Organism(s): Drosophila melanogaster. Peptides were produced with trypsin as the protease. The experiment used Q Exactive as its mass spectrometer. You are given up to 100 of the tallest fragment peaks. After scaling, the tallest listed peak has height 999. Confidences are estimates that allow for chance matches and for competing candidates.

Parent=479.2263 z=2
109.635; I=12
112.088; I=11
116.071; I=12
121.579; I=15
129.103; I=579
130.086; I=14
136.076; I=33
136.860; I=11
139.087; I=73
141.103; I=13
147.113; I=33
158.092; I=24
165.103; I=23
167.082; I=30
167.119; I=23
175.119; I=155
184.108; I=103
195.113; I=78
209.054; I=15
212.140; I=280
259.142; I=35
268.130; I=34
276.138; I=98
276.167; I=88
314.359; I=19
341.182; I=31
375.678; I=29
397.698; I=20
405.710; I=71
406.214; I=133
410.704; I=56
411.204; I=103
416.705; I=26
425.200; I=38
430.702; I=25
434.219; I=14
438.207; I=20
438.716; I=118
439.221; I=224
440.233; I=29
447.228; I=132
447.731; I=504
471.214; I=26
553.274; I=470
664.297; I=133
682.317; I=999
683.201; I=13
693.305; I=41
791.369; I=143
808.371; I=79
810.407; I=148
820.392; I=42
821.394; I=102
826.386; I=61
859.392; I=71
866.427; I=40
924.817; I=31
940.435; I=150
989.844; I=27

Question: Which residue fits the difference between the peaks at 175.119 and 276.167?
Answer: The spacing of 101.048 matches threonine (T), whose residue mass is 101.048.

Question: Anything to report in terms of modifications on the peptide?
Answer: Yes. On the peptide: oxidation on M1.

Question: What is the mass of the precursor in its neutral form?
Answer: A neutral mass of 956.438 Da follows from (m/z − 1.00728) × 2.

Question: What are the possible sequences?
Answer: M[Oxidation]KENYTR (secure)

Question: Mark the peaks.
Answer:
R-NH3 immonium: 112.088
Y immonium: 136.076
y1-NH3: 158.092
y1: 175.119
b2-CH4SO: 212.140
y2-NH3: 259.142
b2: 276.138
y2: 276.167
b3-CH4SO: 341.182
y6²⁺: 405.710
parent-CH4SO²⁺: 447.228
y4: 553.274
y5: 682.317
y6: 810.407